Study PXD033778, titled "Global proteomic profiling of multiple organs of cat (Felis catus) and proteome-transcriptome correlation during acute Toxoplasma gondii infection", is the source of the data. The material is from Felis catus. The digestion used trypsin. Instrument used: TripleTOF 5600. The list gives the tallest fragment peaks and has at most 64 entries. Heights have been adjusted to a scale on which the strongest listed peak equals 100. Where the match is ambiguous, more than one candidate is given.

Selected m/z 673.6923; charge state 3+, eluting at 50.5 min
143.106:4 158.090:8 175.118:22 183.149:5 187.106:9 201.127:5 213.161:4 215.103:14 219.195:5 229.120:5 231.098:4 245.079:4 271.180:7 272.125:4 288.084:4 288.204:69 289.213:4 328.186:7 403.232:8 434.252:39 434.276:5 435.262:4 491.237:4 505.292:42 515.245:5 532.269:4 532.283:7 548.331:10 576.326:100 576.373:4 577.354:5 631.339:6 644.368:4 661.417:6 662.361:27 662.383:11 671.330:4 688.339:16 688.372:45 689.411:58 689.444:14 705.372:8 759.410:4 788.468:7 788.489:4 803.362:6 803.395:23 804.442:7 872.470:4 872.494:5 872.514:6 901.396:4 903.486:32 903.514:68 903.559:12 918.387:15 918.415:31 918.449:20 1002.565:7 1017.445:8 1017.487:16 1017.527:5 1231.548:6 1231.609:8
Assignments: [(175.118, "y1 +R"), (288.204, "y2 +L"), (403.232, "y3 +D"), (532.269, "y4 +E"), (631.339, "y5 +V"), (688.372, "y6 +G"), (803.395, "y7 +D"), (434.252, "b1 +(itraq8)-E"), (505.292, "b2 +A"), (576.326, "b3 +A"), (689.411, "b4 +L"), (788.489, "b5 +V"), (903.514, "b6 +D"), (1002.565, "b7 +V"), (158.090, "y1-NH3"), (271.180, "y2-NH3"), (515.245, "y4-NH3"), (671.330, "y6-NH3"), (548.331, "a3"), (661.417, "a4"), (187.106, "internal VD-CO"), (213.161, "internal LV"), (215.103, "internal VD"), (229.120, "internal VE"), (272.125, "internal DGV"), (328.186, "internal LVD")]
Proposed peptide: (itraq8)-EAALVDVVNDGVEDLR at M+1
Confidence in the match: strong
Elemental formula: C79[13C]7H144N23[15N]O31
Calculated mass: 2017.0635 Da
Bonds covered: 14 of 15
Measured neutral mass: 2018.055 Da (M+1 peak)
Apparently also in the isolation window: (itraq8)-ELDPILTEVTLMNAR (3+, m/z 673.71): y4 491.237, b3 662.361, y6 705.372, y7 804.442